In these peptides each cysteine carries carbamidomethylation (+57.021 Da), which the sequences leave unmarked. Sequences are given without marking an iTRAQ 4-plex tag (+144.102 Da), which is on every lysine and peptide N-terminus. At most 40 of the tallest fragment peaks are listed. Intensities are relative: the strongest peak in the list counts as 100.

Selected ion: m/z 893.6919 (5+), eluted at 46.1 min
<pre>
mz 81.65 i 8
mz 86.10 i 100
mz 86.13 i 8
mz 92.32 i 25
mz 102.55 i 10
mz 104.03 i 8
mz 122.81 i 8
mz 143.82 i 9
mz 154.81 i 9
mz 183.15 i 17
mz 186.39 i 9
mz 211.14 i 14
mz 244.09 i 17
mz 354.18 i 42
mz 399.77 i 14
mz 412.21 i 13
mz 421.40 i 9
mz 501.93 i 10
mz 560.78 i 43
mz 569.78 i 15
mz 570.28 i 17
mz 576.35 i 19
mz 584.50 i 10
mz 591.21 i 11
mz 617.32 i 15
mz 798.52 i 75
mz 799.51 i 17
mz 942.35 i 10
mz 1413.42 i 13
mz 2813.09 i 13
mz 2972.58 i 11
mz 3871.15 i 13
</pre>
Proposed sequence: NAQHVEVESIPLPDMPHAPSNILIQDIPLPGAQPPSILK
Confidence: 0.60
Measured neutral mass: 4463.423 Da
Assigned peaks: 86.10 [L/I immonium]; 183.15 [int(IP-CO)]; 211.14 [int(IP)]; 244.09 [int(QD)]; 354.18 [int(PGAQ)]; 399.77 [y(6)^2]; 412.21 [b(6)^2]; 560.78 [b(9)-H2O^2]; 569.78 [b(9)^2]; 570.28 [b(9)^2 isotope]; 576.35 [y(10)^2]; 617.32 [b(10)-H2O^2]; 798.52 [y(6)]

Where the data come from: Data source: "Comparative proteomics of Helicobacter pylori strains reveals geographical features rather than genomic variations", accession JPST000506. Protein digestion was performed with trypsin.